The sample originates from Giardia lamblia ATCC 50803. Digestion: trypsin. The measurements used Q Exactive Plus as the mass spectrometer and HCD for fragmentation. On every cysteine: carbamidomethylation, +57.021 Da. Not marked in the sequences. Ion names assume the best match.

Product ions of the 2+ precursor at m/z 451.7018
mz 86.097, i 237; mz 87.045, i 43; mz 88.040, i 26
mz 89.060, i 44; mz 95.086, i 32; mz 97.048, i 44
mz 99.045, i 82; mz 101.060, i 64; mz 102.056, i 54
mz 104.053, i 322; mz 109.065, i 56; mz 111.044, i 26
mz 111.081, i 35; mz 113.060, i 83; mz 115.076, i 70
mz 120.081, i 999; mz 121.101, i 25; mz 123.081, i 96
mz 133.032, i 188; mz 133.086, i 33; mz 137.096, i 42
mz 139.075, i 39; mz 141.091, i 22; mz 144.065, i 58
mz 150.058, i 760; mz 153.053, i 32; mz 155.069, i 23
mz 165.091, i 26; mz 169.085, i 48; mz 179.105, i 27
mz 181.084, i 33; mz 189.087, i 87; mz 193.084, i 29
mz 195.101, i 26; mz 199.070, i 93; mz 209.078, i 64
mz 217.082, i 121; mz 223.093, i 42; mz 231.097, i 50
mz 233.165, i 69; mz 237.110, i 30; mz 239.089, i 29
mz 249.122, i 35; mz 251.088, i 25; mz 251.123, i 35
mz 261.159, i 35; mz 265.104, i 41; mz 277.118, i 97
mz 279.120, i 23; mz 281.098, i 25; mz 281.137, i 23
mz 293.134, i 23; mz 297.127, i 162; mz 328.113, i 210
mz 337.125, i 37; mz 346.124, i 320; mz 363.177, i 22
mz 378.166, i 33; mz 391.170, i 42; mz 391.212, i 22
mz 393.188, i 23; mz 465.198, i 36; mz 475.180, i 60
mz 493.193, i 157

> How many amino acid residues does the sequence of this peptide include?
It has 7 residues.

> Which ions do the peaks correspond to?
86.097 -> imm(L/I), 88.040 -> a1, 102.056 -> imm(E), 104.053 -> imm(M), 120.081 -> imm(F), 150.058 -> y1, 189.087 -> a2, 199.070 -> b2-H2O, 217.082 -> b2, 231.097 -> internal-TE, 233.165 -> internal-FI-CO, 249.122 -> internal-EF-CO, 261.159 -> internal-FI, 277.118 -> internal-EF, 297.127 -> y2, 328.113 -> b3-H2O, 346.124 -> b3, 378.166 -> internal-TEF, 465.198 -> a4, 475.180 -> b4-H2O, 493.193 -> b4

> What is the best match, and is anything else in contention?
  DTEFIFM	high, 95%